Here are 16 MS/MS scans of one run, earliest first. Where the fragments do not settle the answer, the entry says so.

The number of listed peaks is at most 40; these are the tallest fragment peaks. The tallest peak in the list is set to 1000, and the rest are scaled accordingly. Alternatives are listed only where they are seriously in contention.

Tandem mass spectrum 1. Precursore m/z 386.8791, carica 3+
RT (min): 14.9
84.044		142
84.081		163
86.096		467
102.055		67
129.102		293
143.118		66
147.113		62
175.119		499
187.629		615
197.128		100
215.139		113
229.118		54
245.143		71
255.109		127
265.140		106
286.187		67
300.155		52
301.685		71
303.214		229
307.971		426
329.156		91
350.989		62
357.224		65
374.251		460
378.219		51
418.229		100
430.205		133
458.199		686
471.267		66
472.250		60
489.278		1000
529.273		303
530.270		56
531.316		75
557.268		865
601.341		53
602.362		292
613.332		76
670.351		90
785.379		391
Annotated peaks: 175.119 is y1; 303.214 is y2; 374.251 is y3; 187.629 is y3^2; 489.278 is y4; 245.143 is y4^2; 602.362 is y5; 301.685 is y5^2; 329.156 is b2; 458.199 is b3; 557.268 is b4; 670.351 is b5; 785.379 is b6; 286.187 is y2-17; 357.224 is y3-17; 471.267 is y4-18; 472.250 is y4-17; 430.205 is a3; 529.273 is a4; 229.118 is internal-EV; 300.155 is internal-LDA; 84.044 is imm E-18; 84.081 is imm K-17; 86.096 is imm L/I; 102.055 is imm E
Call: [+57.0215]-DREVLDAKR - 40%; or DRE[+57.0215]VLDAKR - 20%; or D[+57.0215]REVLDAKR - 10%; or other - 30%

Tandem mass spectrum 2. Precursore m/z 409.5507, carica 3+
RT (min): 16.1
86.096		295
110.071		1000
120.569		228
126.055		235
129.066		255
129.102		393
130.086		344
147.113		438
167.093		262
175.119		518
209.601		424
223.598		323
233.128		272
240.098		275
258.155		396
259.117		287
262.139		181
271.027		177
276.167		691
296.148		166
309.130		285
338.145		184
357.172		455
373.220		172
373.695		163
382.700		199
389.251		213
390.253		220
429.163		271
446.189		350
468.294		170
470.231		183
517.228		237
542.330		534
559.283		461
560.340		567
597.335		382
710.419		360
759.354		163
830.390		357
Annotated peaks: 147.113 is y1; 468.294 is y4; 597.335 is y5; 710.419 is y6; 309.130 is b2; 446.189 is b3; 223.598 is b3^2; 517.228 is b4; 259.117 is b4^2; 759.354 is b6; 830.390 is b7; 129.102 is y1-18; 130.086 is y1-17; 429.163 is b3-17; 167.093 is a1; 338.145 is internal-EAH; 86.096 is imm L/I; 110.071 is imm H
Call: H[+57.0215]NHALEAHLK - 45%; or [+57.0215]-HNHALEAHLK - 30%; or other - 25%

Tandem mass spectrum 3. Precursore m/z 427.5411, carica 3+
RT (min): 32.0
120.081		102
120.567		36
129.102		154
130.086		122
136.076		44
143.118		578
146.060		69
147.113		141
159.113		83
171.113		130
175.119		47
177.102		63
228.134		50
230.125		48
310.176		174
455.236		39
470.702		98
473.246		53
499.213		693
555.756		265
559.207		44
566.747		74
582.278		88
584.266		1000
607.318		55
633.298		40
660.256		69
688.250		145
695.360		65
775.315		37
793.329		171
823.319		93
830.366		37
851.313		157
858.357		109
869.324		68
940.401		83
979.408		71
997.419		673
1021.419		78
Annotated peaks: 147.113 is y1; 310.176 is y2; 633.298 is y4; 793.329 is y5; 940.401 is y6; 470.702 is y6^2; 997.419 is y7; 499.213 is y7^2; 555.756 is y8^2; 584.266 is y9^2; 171.113 is b2; 129.102 is y1-18; 130.086 is y1-17; 775.315 is y5-18; 979.408 is y7-18; 143.118 is a2; 228.134 is internal-GIG; 559.207 is internal-GFC[+57.0215]H[+57.0215]; 120.081 is imm F; 136.076 is imm Y
Call: IGIGFC[+57.0215]H[+57.0215]EYK - 50%; or IGIGFC[+57.0215]HE[+57.0215]YK - 20%; or other - 30%

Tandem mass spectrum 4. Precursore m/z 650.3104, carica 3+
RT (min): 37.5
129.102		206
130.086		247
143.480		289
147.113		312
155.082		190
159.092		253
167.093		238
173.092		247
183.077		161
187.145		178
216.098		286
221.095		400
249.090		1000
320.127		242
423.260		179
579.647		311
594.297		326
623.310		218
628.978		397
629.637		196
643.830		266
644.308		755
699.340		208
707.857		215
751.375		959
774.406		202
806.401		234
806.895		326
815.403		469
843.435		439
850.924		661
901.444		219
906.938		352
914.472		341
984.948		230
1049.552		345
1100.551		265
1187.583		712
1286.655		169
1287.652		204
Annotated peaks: 147.113 is y1; 423.260 is y3; 843.435 is y6; 914.472 is y7; 1100.551 is y8; 1187.583 is y9; 594.297 is y9^2; 1286.655 is y10; 643.830 is y10^2; 707.857 is y11^2; 751.375 is y12^2; 815.403 is y13^2; 850.924 is y14^2; 901.444 is y15^2; 249.090 is b2; 320.127 is b3; 129.102 is y1-18; 130.086 is y1-17; 699.340 is y11-17^2; 806.401 is y13-18^2; 806.895 is y13-17^2; 221.095 is a2; 628.978 is precursor-64^3; 644.308 is precursor-18^3; 155.082 is internal-TA-18; 173.092 is internal-TA; 216.098 is internal-QS; 159.092 is imm W; 1287.652 is y10 M+1
Call: M[+15.9949]TAQSQVSWAH[+57.0215]PEYIK - 50%; or M[+15.9949]TAQSQVSWAHPE[+57.0215]YIK - 20%; or other - 30%

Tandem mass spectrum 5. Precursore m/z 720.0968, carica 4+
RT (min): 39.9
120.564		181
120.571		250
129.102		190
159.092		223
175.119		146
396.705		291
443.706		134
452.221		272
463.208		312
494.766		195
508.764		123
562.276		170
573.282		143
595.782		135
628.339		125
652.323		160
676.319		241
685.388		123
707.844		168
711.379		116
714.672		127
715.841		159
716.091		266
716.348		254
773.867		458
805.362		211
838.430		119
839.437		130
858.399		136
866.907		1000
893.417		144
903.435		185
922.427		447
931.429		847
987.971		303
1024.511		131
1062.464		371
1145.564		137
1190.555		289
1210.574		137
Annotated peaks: 175.119 is y1; 463.208 is y3; 562.276 is y4; 676.319 is y5; 805.362 is y6; 1062.464 is y8; 1190.555 is y9; 595.782 is y9^2; 652.323 is y10^2; 716.348 is y11^2; 773.867 is y12^2; 866.907 is y13^2; 931.429 is y14^2; 987.971 is y15^2; 628.339 is b5; 903.435 is b7; 452.221 is b7^2; 508.764 is b8^2; 1145.564 is b9; 573.282 is b9^2; 707.844 is y11-17^2; 858.399 is y13-17^2; 922.427 is y14-18^2; 711.379 is b6-64; 839.437 is b7-64; 443.706 is b7-17^2; 715.841 is precursor-17^4; 159.092 is imm W; 716.091 is precursor-17^4 M+1
Call: ISK[+57.0215]QNM[+15.9949]QLEWDQLKEQENVC[+57.0215]QR - 55%; or [+57.0215]-ISKQNM[+15.9949]QLEWDQLKEQENVC[+57.0215]QR - 15%; or other - 30%

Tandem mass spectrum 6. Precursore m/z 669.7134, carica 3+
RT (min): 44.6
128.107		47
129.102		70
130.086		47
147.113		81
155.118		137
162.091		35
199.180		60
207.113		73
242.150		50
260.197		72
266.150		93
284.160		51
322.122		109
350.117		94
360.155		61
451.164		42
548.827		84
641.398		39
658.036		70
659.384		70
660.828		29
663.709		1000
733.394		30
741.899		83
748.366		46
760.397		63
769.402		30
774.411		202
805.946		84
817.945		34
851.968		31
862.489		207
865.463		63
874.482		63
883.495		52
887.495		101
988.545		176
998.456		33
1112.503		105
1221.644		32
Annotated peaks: 147.113 is y1; 260.197 is y2; 641.398 is y6; 548.827 is y10^2; 741.899 is y13^2; 805.946 is y14^2; 862.489 is y15^2; 284.160 is b2; 769.402 is b13^2; 129.102 is y1-18; 130.086 is y1-17; 266.150 is b2-18; 760.397 is b13-18^2; 865.463 is b15-18^2; 128.107 is a1; 663.709 is precursor-18^3; 242.150 is internal-QL
Call: [+42.0106]-LQLKQEEIRADNGPIIK - 80%; or other - 20%

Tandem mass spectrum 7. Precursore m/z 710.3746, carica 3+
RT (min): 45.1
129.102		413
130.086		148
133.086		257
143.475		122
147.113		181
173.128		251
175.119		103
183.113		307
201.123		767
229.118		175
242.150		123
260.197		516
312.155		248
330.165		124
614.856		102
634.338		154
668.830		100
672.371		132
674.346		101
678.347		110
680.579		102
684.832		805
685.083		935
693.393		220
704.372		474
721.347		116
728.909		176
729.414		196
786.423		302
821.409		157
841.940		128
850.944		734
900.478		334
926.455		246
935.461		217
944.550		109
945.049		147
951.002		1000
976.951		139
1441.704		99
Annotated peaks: 147.113 is y1; 260.197 is y2; 614.856 is y10^2; 672.371 is y11^2; 728.909 is y12^2; 786.423 is y13^2; 850.944 is y14^2; 900.478 is y15^2; 951.002 is y16^2; 634.338 is y16^3; 229.118 is b2; 330.165 is b3; 935.461 is b16^2; 129.102 is y1-18; 130.086 is y1-17; 841.940 is y14-18^2; 312.155 is b3-18; 926.455 is b16-18^2; 201.123 is a2; 704.372 is precursor-18^3; 242.150 is internal-QI; 729.414 is y12^2 M+1
Call: EVTVEDLDEK[+57.0215]RAQIADLK - 40%; or EVTVEDLDEKRAQIAD[+57.0215]LK - 15%; or EVTVEDLDE[+57.0215]KRAQIADLK - 15%; or other - 30%

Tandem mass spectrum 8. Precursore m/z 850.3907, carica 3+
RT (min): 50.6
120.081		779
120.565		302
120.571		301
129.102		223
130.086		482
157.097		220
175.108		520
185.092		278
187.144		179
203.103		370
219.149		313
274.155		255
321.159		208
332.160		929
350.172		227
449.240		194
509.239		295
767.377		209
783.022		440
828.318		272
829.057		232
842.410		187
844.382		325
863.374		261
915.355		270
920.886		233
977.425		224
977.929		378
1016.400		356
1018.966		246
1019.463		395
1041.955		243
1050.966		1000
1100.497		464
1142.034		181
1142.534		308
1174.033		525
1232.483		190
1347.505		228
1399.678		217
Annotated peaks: no ion series assigned
Call: not identified

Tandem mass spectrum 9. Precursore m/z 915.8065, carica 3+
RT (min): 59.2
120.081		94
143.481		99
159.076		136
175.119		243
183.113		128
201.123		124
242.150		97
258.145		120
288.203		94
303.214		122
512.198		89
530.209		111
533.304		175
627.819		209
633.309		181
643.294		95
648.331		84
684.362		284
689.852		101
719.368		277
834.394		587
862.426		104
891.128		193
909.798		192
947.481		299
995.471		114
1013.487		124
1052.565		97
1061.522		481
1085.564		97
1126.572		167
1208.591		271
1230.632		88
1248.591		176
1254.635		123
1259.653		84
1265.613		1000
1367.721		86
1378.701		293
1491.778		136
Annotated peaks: 175.119 is y1; 303.214 is y2; 533.304 is y4; 648.331 is y5; 719.368 is y6; 834.394 is y7; 947.481 is y8; 1061.522 is y9; 1208.591 is y10; 1265.613 is y11; 633.309 is y11^2; 1378.701 is y12; 689.852 is y12^2; 1491.778 is y13; 1230.632 is y21^2; 530.209 is b4; 643.294 is b5; 1013.487 is b8; 1126.572 is b9; 1254.635 is b10; 627.819 is b10^2; 1367.721 is b11; 684.362 is b11^2; 1248.591 is y11-17; 512.198 is b4-18; 995.471 is b8-18; 159.076 is a1; 258.145 is a2; 909.798 is precursor-18^3; 242.150 is internal-QL; 120.081 is imm F
Call: [+57.0215]-EVDEINKQLQLLGFNIDADTEKR - 30%; or E[+57.0215]VDEINKQLQLLGFNIDADTEKR - 25%; or EVD[+57.0215]EINKQLQLLGFNIDADTEKR - 5%; or EVDE[+57.0215]INKQLQLLGFNIDADTEKR - 5%; or other - 35%

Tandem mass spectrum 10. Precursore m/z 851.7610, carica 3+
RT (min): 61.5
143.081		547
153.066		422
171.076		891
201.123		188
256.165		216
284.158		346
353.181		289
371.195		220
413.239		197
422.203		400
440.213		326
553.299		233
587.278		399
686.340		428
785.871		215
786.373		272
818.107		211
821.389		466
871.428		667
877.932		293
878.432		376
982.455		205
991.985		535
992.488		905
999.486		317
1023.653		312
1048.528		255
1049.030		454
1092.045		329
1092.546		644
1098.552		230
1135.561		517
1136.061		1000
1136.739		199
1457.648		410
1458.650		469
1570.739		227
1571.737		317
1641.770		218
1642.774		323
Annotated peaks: 587.278 is y5; 871.428 is y8; 999.486 is y9; 1098.552 is y10; 1457.648 is y13; 1570.739 is y14; 785.871 is y14^2; 1641.770 is y15; 821.389 is y15^2; 877.932 is y16^2; 991.985 is y18^2; 1048.528 is y19^2; 1092.045 is y20^2; 1135.561 is y21^2; 171.076 is b2; 284.158 is b3; 371.195 is b4; 686.340 is b7; 982.455 is y9-17; 153.066 is b2-18; 353.181 is b4-18; 440.213 is b5-18; 553.299 is b6-18; 143.081 is a2; 256.165 is a3; 201.123 is internal-LS; 413.239 is internal-DLLA; 786.373 is y14^2 M+1; 878.432 is y16^2 M+1; 992.488 is y18^2 M+1; 1049.030 is y19^2 M+1; 1092.546 is y20^2 M+1; 1136.061 is y21^2 M+1; 1458.650 is y13 M+1; 1571.737 is y14 M+1; 1642.774 is y15 M+1
Call: [+42.0106]-AGLSSIDLLALDEDVQGQVSESHK - 85%; or other - 15%
Theoretical neutral mass: 2552.2606 Da | Matched intensity: 93% | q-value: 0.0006 | Organism: Caenorhabditis elegans

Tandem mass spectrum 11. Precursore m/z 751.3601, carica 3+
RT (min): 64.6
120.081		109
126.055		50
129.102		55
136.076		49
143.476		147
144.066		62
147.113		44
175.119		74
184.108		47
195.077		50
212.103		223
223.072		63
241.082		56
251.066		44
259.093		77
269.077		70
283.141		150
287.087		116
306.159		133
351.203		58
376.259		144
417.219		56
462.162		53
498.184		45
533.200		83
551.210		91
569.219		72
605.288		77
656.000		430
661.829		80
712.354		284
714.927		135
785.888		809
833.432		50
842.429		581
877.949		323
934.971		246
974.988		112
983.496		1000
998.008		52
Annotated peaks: 175.119 is y1; 306.159 is y2; 833.432 is y6; 417.219 is y6^2; 605.288 is y9^2; 661.829 is y10^2; 712.354 is y11^2; 785.888 is y12^2; 842.429 is y13^2; 877.949 is y14^2; 934.971 is y15^2; 983.496 is y16^2; 656.000 is y16^3; 287.087 is b2; 498.184 is b4; 569.219 is b5; 974.988 is y16-17^2; 269.077 is b2-18; 551.210 is b5-18; 144.066 is a1; 259.093 is a2; 184.108 is internal-PN-28; 212.103 is internal-PN; 283.141 is internal-PNA; 120.081 is imm F
Call: [+42.0106]-EDPNALFTLFNDRIEEMR - 80%; or other - 20%

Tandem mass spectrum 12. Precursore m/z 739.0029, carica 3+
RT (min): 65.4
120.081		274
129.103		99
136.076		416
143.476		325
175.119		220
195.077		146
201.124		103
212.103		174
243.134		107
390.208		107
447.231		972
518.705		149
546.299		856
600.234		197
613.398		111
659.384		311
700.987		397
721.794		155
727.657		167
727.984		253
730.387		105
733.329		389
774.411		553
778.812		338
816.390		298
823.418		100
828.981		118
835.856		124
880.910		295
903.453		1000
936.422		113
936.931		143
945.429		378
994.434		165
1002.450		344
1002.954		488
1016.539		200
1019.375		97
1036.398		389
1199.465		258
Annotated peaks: 175.119 is y1; 390.208 is y3; 447.231 is y4; 546.299 is y5; 659.384 is y6; 774.411 is y7; 903.453 is y8; 1016.539 is y9; 880.910 is y15^2; 945.429 is y16^2; 1002.450 is y17^2; 700.987 is y18^3; 212.103 is b2; 1036.398 is b9; 1199.465 is b10; 936.422 is y16-18^2; 195.077 is b2-17; 1019.375 is b9-17; 733.329 is precursor-17^3; 243.134 is internal-LE; 136.076 is imm Y; 936.931 is y16-18^2 M+1; 1002.954 is y17^2 M+1
Call: NPNEEGMLEYIEDIVGTNR, carrying a sodium ion in place of a proton (+21.982 Da) at an undetermined site - 90%
Organism: Caenorhabditis elegans

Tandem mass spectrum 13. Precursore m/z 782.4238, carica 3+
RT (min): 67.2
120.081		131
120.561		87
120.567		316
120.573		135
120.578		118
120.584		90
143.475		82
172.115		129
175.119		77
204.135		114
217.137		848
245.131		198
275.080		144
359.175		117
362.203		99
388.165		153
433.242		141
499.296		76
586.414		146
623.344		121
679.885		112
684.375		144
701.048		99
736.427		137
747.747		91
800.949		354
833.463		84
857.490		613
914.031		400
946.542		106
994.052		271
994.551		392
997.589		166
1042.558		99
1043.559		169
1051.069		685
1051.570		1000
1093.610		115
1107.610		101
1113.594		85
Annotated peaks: no ion series assigned
Call: unassigned

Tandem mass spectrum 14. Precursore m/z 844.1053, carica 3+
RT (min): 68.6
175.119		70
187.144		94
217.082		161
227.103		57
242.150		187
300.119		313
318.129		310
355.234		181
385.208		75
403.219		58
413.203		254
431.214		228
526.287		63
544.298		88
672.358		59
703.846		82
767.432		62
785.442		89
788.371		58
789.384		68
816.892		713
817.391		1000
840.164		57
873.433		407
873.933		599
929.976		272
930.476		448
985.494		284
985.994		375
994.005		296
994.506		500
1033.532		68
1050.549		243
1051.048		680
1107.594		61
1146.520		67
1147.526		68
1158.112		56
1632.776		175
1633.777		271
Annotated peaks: 175.119 is y1; 789.384 is y7; 1146.520 is y9; 703.846 is y11^2; 1632.776 is y13; 816.892 is y13^2; 873.433 is y14^2; 929.976 is y15^2; 994.005 is y16^2; 1050.549 is y17^2; 217.082 is b2; 318.129 is b3; 431.214 is b4; 544.298 is b5; 672.358 is b6; 785.442 is b7; 985.494 is y16-17^2; 300.119 is b3-18; 413.203 is b4-18; 526.287 is b5-18; 767.432 is b7-18; 1107.594 is b10-17; 403.219 is a4; 227.103 is internal-PE; 242.150 is internal-IQ; 355.234 is internal-IIQ; 817.391 is y13^2 M+1; 873.933 is y14^2 M+1; 930.476 is y15^2 M+1; 985.994 is y16-17^2 M+1; 994.506 is y16^2 M+1; 1147.526 is y9 M+1; 1633.777 is y13 M+1
Call: TDTIIQLLPEFLYH[+57.0215]LSNGNER - 70%; or other - 30%

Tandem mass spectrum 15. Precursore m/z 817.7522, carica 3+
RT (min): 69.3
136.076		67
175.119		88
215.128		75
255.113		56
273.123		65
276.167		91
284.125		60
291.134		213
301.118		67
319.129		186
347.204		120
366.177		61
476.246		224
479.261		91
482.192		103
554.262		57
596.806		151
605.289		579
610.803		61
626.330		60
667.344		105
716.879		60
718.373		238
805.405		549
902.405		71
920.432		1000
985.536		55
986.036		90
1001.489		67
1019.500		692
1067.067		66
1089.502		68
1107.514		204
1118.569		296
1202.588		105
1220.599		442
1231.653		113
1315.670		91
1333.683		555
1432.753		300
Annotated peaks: 175.119 is y1; 276.167 is y2; 347.204 is y3; 476.246 is y4; 605.289 is y5; 718.373 is y6; 805.405 is y7; 920.432 is y8; 1019.500 is y9; 1118.569 is y10; 1231.653 is y11; 985.536 is y17^2; 1067.067 is y18^2; 319.129 is b2; 482.192 is b3; 1107.514 is b8; 554.262 is b8^2; 1220.599 is b9; 610.803 is b9^2; 1333.683 is b10; 667.344 is b10^2; 1432.753 is b11; 716.879 is b11^2; 1001.489 is y9-18; 301.118 is b2-18; 1089.502 is b8-18; 1202.588 is b9-18; 1315.670 is b10-18; 291.134 is a2; 366.177 is internal-IHD; 479.261 is internal-LIHD; 136.076 is imm Y; 986.036 is y17^2 M+1
Call: [+42.0106]-EFYFLIHDILVVDSLEEATR - 65%; or other - 35%

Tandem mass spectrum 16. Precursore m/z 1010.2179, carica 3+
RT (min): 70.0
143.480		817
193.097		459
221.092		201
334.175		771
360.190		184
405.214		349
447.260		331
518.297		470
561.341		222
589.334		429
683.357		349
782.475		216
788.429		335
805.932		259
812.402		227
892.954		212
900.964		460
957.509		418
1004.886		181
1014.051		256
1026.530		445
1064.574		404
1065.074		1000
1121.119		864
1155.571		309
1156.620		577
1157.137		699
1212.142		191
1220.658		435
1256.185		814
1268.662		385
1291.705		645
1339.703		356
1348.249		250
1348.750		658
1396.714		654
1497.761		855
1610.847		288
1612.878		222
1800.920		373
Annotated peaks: 683.357 is y6; 812.402 is y7; 1026.530 is y9; 1155.571 is y10; 1268.662 is y11; 1339.703 is y12; 1396.714 is y13; 1497.761 is y14; 1610.847 is y15; 805.932 is y15^2; 1800.920 is y16; 900.964 is y16^2; 957.509 is y17^2; 1014.051 is y18^2; 1064.574 is y19^2; 1121.119 is y20^2; 1156.620 is y21^2; 1220.658 is y22^2; 1256.185 is y23^2; 1291.705 is y24^2; 1348.249 is y25^2; 221.092 is b2; 334.175 is b3; 447.260 is b4; 518.297 is b5; 589.334 is b6; 788.429 is b8; 1212.142 is y22-17^2; 193.097 is a2; 561.341 is a6; 405.214 is internal-W[+3.9949]LT; 1065.074 is y19^2 M+1; 1348.750 is y25^2 M+1
Call: GYILAAQALTLLW[+3.9949]LTGALETLEGHSNLR - 90%
Theoretical neutral mass: 3027.6393 Da | Matched intensity: 86% | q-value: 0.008 | Organism: Caenorhabditis elegans

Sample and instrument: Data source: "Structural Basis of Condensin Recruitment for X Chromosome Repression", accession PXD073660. Sample source (organism): Caenorhabditis elegans. Recombinant proteins cross-linked with 0.5 mM BS3, cross-linked bands excised from SDS-PAGE, in-gel trypsin digest; Vanquish Neo with 50 cm µPAC Neo column, 60 min gradient; Orbitrap Ascend DDA, stepped HCD. Experimental condition: treatment: BS3 cross-linking; dose: 0.5 mM BS3; extract: in-gel trypsin digest of cross-linked bands. The protease used was trypsin. Data acquired on Orbitrap Ascend.